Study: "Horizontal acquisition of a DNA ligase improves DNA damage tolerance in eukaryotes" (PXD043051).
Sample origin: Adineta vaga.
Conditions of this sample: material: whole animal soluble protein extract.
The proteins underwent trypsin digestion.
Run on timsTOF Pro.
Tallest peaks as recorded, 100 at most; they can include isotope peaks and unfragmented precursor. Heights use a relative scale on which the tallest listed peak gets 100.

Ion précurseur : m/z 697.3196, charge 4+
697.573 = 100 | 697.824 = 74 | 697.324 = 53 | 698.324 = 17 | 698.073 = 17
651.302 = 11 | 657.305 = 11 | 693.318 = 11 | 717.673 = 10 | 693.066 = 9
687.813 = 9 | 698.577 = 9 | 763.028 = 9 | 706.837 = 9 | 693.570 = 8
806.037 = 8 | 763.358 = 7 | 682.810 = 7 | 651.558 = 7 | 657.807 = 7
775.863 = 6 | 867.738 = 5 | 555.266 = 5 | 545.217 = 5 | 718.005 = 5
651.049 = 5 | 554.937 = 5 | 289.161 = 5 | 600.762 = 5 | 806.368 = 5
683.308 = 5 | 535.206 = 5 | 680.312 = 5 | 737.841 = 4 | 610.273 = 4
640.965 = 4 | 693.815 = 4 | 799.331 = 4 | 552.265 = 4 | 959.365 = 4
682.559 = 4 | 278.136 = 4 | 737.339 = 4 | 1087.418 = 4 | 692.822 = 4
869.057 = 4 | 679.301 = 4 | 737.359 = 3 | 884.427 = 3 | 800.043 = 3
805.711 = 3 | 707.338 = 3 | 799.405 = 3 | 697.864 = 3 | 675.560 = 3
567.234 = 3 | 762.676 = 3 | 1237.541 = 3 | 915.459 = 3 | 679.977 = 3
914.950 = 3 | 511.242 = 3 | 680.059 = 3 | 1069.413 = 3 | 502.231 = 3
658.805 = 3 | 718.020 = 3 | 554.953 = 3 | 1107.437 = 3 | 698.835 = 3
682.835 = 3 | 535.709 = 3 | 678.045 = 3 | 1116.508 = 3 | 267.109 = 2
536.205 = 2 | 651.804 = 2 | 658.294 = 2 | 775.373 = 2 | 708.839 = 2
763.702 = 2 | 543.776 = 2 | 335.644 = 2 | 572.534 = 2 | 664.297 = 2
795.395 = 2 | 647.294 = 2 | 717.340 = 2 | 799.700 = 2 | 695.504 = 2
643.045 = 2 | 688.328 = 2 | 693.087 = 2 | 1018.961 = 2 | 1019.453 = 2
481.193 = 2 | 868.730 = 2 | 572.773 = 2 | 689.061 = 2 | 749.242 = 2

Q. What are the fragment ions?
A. 289.161 -> y2+ | 278.136 -> y4++ | 335.644 -> y5++ | 799.331 -> y6+ | 959.365 -> y7+ | 1087.418 -> y8+ | 600.762 -> y9++ | 657.305 -> y10++ | 706.837 -> y11++ | 775.373 -> y12++ | 554.937 -> y13+++ | 640.965 -> y15+++ | 679.301 -> y16+++ | 762.676 -> y18+++ | 805.711 -> y19+++ | 867.738 -> y20+++ | 651.049 -> y20++++ | 1237.541 -> b10+ | 687.813 -> b11++ | 737.339 -> b12++ | 1116.508 -> b18++ | 1069.413 -> y8-H2O+ | 535.206 -> y8-H2O++ | 1107.437 -> b9-NH3+ | 610.273 -> b10-H2O++ | 692.822 -> precursor-H2O++++ | 693.066 -> precursor-NH3++++ | 697.324 -> precursor++++ | 567.234 -> internal NWEH | 535.709 -> y8-H2O++ 13C | 555.266 -> y13+++ 13C | 651.302 -> y20++++ 13C | 651.558 -> y20++++ 13C2 | 651.804 -> y20++++ 13C3 | 657.807 -> y10++ 13C | 693.318 -> precursor-NH3++++ 13C | 693.570 -> precursor-NH3++++ 13C2 | 693.815 -> precursor-NH3++++ 13C3 | 697.573 -> precursor++++ 13C | 697.824 -> precursor++++ 13C2 | 698.073 -> precursor++++ 13C3 | 707.338 -> y11++ 13C | 737.841 -> b12++ 13C

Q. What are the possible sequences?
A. ANWEHLDEELHVLIQC(cam)EDHENR
Confidence in the match: very high, 99%